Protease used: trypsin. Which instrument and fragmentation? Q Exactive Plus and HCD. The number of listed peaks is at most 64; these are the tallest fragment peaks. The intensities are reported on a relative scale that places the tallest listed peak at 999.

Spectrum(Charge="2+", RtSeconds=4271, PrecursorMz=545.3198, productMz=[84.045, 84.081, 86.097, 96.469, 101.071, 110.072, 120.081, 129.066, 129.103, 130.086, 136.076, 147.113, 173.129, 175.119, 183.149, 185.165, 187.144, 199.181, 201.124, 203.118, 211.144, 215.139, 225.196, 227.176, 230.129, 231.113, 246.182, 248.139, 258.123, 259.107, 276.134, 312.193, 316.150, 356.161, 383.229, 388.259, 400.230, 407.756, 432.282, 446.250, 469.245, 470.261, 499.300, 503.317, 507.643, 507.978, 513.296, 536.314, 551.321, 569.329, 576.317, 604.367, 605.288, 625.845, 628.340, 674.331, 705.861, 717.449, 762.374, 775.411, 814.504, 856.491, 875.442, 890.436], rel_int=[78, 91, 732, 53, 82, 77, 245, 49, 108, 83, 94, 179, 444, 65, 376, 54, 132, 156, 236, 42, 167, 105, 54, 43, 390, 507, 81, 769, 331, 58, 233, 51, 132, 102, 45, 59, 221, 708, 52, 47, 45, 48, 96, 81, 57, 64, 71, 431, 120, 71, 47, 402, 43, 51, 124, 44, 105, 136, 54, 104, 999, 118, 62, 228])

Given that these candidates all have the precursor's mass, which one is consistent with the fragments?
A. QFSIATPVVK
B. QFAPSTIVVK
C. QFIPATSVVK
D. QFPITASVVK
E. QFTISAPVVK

Option D. b and y ion matches: 5 for A, 5 for B, 7 for C, 9 for D and 5 for E.

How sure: 99%
Peak annotations:
mz,ion
84.045,immonium Q-NH3
84.081,immonium K-NH3
86.097,immonium L/I
101.071,a(1)
120.081,immonium F
129.103,y(1)-H2O
130.086,y(1)-NH3
147.113,y(1)
183.149,PI-CO internal
187.144,IT-CO internal
211.144,PI internal
215.139,IT internal
246.182,y(2)
248.139,a(2)
258.123,b(2)-H2O
259.107,b(2)-NH3
276.134,b(2)
312.193,PIT internal
356.161,b(3)-NH3
383.229,PITA internal
407.756,y(8)(2+)
432.282,y(4)
469.245,b(4)-NH3
470.261,PITAS internal
503.317,y(5)
536.314,precursor-H2O(2+)
569.329,PITASV internal
604.367,y(6)
717.449,y(7)
814.504,y(8)
Another precursor seems to contribute: SLDFEVPAGR, charge 2, m/z 545.78; its peaks: y(1) 175.119, b(2) 201.124, b(3) 316.150, y(4) 400.230, y(5) 499.300, y(6) 628.340, y(7) 775.411, y(8) 890.436